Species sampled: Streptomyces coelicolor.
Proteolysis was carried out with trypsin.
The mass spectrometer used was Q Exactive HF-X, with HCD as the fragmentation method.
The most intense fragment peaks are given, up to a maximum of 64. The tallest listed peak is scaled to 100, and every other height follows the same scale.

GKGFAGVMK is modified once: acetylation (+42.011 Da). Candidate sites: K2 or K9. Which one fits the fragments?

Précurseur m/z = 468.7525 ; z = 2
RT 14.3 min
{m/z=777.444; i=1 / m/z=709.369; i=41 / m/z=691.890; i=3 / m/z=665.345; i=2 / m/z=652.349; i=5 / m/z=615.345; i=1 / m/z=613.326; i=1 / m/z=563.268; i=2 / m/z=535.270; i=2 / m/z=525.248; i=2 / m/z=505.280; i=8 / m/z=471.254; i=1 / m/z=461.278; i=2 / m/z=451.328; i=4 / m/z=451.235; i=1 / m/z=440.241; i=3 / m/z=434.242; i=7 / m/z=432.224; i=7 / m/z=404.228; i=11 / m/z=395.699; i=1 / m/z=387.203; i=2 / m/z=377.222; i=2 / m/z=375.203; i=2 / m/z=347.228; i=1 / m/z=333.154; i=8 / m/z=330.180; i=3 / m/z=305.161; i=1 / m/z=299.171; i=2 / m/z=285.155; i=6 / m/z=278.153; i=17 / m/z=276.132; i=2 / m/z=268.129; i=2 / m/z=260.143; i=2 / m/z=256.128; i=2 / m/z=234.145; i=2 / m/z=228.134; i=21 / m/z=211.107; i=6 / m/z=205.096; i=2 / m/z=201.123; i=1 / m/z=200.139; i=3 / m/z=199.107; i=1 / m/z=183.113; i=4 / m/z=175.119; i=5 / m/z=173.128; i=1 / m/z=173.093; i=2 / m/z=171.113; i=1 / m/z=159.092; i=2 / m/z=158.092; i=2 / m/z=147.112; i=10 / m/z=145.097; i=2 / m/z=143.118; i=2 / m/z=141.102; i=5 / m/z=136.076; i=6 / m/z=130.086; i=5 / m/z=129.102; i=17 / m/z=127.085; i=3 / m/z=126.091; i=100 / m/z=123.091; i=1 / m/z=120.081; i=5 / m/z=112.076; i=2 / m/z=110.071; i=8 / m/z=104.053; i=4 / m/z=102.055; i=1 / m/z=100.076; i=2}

The modification must be on K2, not on K9, to fit b2 at 228.134, y2 at 278.153 and y7 at 709.369. K2 is the modified position, so the peptide reads GK[Acetyl]GFAGVMK.

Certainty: confident
Peaks accounted for: y1 (147.112) | y2 (278.153) | y3 (377.222) | y4 (434.242) | y5 (505.280) | y6 (652.349) | y7 (709.369) | y8++ (440.241) | b2 (228.134) | b3 (285.155) | b4 (432.224) | b7++ (330.180) | b8++ (395.699) | y1-H2O (129.102) | y1-NH3 (130.086) | y2-H2O (260.143) | b2-NH3 (211.107) | b3-NH3 (268.129) | a2 (200.139) | a4 (404.228) | int GF (205.096) | int GFA (276.132) | int GFAG (333.154) | int K[Acetyl]GF (375.203) | immonium M (104.053) | immonium F (120.081) | immonium K(ac)-NH3 (126.091) | immonium K(ac) (143.118)